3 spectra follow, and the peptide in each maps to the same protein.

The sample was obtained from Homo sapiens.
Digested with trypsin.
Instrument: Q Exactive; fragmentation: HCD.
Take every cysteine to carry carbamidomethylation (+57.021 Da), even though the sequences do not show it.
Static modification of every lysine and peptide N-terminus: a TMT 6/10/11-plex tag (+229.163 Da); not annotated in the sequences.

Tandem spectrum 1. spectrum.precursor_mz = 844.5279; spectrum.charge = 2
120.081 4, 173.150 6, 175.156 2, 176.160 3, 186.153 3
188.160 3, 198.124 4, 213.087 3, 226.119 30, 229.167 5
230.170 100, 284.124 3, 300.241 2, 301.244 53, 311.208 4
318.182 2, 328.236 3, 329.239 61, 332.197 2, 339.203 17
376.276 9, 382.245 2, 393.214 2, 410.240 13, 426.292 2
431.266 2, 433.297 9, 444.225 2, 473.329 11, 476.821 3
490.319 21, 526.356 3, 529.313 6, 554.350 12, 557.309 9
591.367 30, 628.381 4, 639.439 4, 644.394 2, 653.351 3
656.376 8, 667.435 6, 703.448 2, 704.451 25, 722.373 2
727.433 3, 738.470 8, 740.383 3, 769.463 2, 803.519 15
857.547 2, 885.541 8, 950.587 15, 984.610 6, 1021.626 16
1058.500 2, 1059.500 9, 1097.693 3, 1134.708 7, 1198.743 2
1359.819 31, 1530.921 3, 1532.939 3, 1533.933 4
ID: VPQIAFVITGGK
Est. probability: 99%
Not ruled out: none
Ions assigned: y1 = 376.276, y2 = 433.297, y3 = 490.319, y4 = 591.367, y5 = 704.451, y6 = 803.519, y7 = 950.587, y8 = 1021.626, y9 = 1134.708, y11 = 1359.819, b1 = 329.239, b2 = 426.292, b3 = 554.350, b4 = 667.435, b5 = 738.470, b6 = 885.541, b7 = 984.610, b8 = 1097.693, b9 = 1198.743, a1 = 301.244, a3 = 526.356, a4 = 639.439, a6 = 857.547, PQ-CO internal = 198.124, PQ internal = 226.119, AFV internal = 318.182, IAF internal = 332.197, PQI internal = 339.203, PQIA internal = 410.240, IAFV internal = 431.266, PQIAF internal = 557.309, PQIAFV internal = 656.376, imm F = 120.081, whole tag = 230.170

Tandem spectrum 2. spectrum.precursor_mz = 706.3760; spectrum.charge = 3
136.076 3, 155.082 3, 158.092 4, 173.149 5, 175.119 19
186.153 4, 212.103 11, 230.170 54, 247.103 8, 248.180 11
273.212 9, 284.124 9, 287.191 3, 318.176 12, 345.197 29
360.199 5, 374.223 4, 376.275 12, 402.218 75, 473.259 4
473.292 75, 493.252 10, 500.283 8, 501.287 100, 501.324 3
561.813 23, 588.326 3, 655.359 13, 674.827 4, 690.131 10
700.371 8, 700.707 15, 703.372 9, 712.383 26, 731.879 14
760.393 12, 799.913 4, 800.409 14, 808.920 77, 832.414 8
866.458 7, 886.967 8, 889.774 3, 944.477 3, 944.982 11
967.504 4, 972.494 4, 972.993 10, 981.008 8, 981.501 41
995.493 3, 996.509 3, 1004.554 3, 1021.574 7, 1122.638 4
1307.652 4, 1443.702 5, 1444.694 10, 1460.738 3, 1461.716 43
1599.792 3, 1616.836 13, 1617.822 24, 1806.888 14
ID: DGVPGGPGETGKNGGFGR
Est. probability: 99%
Not ruled out: none
Ions assigned: y1 = 175.119, y5 = 493.252, y8 = 1021.574, y9++ = 561.813, y12++ = 703.372, y13++ = 731.879, y14++ = 760.393, y15 = 1616.836, y15++ = 808.920, y17++ = 886.967, b1 = 345.197, b2 = 402.218, b3 = 501.287, b5 = 655.359, b6 = 712.383, b8 = 866.458, b9 = 995.493, y1-NH3 = 158.092, y8-NH3 = 1004.554, y15-H2O++ = 799.913, y15-NH3++ = 800.409, a2 = 374.223, a3 = 473.292, a9 = 967.504, p-H2O+++ = 700.371, p-NH3+++ = 700.707, PG internal = 155.082, PGG internal = 212.103, PGE internal = 284.124, whole tag = 230.170

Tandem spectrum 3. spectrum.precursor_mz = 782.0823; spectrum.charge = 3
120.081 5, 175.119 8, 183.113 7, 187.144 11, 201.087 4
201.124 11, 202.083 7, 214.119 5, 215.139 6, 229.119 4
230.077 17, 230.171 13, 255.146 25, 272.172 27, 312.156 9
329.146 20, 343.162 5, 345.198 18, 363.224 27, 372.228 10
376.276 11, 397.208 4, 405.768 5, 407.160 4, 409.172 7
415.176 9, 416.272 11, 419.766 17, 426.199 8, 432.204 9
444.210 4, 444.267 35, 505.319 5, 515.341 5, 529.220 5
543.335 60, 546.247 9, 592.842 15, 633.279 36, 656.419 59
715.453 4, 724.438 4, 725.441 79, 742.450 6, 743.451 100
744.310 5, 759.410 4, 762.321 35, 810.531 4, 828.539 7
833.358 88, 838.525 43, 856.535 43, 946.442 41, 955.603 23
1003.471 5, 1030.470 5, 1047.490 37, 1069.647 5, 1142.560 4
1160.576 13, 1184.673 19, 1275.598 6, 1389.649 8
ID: DVVLSIVNDLTIAESNCPR
Est. probability: 99%
Not ruled out: none
Ions assigned: y1 = 175.119, y2 = 272.172, y3 = 432.204, y4 = 546.247, y5 = 633.279, y6 = 762.321, y7 = 833.358, y8 = 946.442, y9 = 1047.490, y10 = 1160.576, y11 = 1275.598, y12 = 1389.649, b1 = 345.198, b2 = 444.267, b3 = 543.335, b4 = 656.419, b5 = 743.451, b6 = 856.535, b7 = 955.603, b8 = 1069.647, b9 = 1184.673, y2-NH3 = 255.146, y3-NH3 = 415.176, y4-NH3 = 529.220, y6-H2O = 744.310, y9-NH3 = 1030.470, y10-H2O = 1142.560, b5-H2O = 725.441, b6-H2O = 838.525, a2 = 416.272, a3 = 515.341, a5 = 715.453, a6 = 828.539, LS-H2O internal = 183.113, LT-CO internal = 187.144, AE internal = 201.087, LS internal = 201.124, SN internal = 202.083, VN internal = 214.119, LT internal = 215.139, DL internal = 229.119, ND internal = 230.077, VND internal = 329.146, NDL internal = 343.162, NDLT internal = 444.210, whole tag = 230.171

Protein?
Collagen alpha-3(VI) chain (COL6A3, P12111).